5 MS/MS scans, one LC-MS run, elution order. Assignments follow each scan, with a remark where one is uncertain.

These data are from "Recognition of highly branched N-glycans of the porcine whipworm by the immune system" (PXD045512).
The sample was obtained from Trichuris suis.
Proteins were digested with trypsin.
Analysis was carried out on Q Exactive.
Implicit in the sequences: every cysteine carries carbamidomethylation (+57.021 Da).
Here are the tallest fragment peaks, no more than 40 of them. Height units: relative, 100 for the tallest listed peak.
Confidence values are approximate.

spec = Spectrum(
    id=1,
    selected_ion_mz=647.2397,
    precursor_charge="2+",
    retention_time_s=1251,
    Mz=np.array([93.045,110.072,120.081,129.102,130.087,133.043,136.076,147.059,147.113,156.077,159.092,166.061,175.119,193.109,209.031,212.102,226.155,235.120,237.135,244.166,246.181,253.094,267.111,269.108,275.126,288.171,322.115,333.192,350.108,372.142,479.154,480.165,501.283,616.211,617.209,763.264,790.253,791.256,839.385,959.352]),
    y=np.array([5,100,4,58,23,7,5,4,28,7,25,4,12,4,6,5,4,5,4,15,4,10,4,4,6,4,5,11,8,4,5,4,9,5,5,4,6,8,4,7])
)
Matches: unassigned
Observed mass: 1292.465 Da

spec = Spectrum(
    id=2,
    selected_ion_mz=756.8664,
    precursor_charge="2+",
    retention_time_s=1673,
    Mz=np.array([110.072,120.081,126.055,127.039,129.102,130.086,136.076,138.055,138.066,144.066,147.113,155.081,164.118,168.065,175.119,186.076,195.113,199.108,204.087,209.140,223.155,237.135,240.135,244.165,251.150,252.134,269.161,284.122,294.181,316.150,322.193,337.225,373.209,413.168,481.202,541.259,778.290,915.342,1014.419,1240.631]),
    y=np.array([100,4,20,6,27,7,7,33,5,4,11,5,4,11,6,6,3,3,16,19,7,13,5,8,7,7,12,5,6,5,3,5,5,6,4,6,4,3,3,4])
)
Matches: none found
Observed mass: 1511.718 Da

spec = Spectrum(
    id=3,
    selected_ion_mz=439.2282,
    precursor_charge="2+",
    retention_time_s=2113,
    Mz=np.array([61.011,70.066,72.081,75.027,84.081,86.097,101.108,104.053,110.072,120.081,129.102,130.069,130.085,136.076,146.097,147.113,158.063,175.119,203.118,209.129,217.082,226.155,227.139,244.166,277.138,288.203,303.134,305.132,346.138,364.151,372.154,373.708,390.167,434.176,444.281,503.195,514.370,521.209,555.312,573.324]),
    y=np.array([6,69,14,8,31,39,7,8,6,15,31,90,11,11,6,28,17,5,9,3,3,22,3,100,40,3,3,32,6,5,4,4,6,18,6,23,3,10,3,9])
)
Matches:
* TM(+15.99)NASLPK (medium)
Observed mass: 876.442 Da
Peak annotations: y2 = 244.166, imm(P) = 70.066, imm(L/I) = 86.097, y1-H2O = 129.102, imm(K-NH3) = 84.081, y1 = 147.113, b5-H2O = 503.195, y2-H2O = 226.155, b4 = 434.176, y1-NH3 = 130.085, imm(M) = 104.053, imm(K) = 101.108, y4 = 444.281, y2-NH3 = 227.139

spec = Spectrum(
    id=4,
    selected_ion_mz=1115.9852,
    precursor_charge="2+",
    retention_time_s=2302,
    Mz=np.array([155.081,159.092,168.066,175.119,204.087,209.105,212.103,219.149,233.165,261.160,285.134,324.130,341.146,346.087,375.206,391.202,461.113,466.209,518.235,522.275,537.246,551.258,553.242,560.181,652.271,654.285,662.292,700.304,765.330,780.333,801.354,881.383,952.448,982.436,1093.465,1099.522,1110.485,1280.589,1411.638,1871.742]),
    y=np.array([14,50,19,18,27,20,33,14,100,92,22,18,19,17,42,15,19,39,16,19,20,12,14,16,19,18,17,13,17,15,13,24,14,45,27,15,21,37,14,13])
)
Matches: none found
Observed mass: 2229.956 Da

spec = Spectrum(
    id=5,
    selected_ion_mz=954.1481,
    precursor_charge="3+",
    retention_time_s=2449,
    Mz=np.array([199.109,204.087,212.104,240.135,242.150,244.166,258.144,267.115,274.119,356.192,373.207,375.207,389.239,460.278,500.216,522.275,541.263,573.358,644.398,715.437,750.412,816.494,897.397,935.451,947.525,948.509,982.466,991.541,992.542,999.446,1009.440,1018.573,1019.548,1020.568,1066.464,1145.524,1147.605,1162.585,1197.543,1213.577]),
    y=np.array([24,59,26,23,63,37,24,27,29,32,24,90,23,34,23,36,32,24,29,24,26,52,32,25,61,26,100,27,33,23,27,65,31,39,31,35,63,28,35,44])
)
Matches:
* LQNIDKPSSDDWGSGLEAMTAALALEK (fairly high)
Formula: C123H198N32O44S
Mass error: +9.2 ppm
Matched intensity: 38%
Observed mass: 2859.422 Da
Peak annotations: y10 = 1018.573, y11 = 1147.605, b2 = 242.150, y9 = 947.525, y8 = 816.494, b11 = 1213.577, y4 = 460.278, b10-NH3++ = 541.263, b3 = 356.192, y6 = 644.398, y7 = 715.437, y5 = 573.358, y2-H2O = 258.144, y3 = 389.239